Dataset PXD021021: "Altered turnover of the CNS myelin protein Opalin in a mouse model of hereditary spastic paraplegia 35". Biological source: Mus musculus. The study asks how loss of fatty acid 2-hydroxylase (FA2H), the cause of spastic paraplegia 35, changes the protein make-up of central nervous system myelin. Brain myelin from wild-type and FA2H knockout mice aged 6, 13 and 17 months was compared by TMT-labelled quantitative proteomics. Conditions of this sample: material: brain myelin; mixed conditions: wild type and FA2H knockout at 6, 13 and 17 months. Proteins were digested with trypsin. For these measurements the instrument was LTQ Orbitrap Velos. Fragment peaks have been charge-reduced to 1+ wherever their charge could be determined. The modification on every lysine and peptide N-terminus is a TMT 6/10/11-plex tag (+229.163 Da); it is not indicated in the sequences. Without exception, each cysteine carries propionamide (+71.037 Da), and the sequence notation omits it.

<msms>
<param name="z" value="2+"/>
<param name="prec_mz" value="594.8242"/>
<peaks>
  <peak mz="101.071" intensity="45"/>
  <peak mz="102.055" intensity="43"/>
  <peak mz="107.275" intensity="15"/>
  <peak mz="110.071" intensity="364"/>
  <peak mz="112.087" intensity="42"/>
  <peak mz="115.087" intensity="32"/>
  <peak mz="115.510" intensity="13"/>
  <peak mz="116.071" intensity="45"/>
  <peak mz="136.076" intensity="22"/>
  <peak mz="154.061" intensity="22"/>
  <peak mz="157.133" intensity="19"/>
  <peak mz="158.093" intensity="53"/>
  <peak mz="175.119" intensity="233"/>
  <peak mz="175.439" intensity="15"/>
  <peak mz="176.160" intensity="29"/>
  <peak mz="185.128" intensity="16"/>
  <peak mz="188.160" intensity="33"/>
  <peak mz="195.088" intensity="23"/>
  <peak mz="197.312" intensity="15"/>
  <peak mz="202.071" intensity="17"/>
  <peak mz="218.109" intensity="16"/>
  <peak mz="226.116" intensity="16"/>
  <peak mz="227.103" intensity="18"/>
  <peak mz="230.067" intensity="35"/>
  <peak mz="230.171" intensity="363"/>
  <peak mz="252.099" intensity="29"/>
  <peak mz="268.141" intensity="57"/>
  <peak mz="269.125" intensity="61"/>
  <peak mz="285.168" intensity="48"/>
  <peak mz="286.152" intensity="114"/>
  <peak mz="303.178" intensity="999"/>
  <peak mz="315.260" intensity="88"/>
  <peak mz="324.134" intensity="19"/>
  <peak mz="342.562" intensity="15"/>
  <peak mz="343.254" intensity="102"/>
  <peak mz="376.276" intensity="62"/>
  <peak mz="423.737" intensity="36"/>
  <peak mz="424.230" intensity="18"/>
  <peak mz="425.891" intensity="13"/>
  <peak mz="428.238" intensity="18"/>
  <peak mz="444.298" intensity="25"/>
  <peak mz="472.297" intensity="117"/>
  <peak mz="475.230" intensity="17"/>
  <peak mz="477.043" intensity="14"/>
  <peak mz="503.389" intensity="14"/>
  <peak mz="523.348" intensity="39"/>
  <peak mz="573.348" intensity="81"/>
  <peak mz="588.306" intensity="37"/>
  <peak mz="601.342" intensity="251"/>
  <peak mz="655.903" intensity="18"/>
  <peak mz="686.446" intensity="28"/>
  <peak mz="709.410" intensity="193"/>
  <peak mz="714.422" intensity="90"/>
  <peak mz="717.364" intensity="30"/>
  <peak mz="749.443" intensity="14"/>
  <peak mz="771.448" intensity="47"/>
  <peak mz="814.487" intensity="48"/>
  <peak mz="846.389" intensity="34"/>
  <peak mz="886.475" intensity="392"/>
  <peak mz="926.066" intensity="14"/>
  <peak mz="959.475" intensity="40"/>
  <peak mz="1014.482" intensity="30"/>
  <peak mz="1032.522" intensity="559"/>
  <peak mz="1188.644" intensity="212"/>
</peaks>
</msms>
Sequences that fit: {"LEELGDQR": "confident"}
Modified residues: only the fixed ones; Molecular formula: C47[13C]4H86N13[15N]O18; Monoisotopic mass: 1187.6349 Da; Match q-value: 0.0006; From protein: Inositol 1,4,5-trisphosphate-gated calcium channel ITPR1 (Itpr1, P11881); Position in protein: 538-545; Organism: Mus musculus; Measured neutral mass: 1187.634 Da; Residues the ladder does not order: none
Peak assignments: 101.071: imm. Q; 102.055: imm. E; 112.087: imm. R-17; 158.093: y1-17; 175.119: y1; 230.171: cleaved tag; 285.168: y2-18; 286.152: y2-17; 303.178: y2; 315.260: a1; 343.254: b1; 444.298: a2; 472.297: b2; 475.230: y4; 573.348: a3; 588.306: y5; 601.342: b3; 714.422: b4; 717.364: y6; 771.448: b5; 846.389: y7; 886.475: b6; 1188.644: precursor